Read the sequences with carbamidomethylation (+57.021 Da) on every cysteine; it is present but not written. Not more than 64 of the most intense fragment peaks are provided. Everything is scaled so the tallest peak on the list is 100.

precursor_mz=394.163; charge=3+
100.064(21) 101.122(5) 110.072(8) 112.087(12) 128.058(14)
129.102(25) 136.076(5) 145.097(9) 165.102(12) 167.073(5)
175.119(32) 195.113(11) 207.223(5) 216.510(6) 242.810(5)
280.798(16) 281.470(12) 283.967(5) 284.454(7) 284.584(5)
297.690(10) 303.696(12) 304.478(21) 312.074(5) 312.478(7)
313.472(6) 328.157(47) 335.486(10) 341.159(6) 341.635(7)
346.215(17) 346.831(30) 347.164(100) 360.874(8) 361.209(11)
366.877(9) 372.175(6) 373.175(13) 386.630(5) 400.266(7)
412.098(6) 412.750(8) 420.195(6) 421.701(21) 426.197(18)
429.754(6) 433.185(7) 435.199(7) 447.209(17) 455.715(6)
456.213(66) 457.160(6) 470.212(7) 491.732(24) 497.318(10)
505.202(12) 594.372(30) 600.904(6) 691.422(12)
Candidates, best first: unidentified
Precursor neutral mass: 1179.467 Da

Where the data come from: The sample was obtained from Homo sapiens. Conditions of this sample: material: cultured cells (cell line). Instrument of acquisition: Q Exactive HF.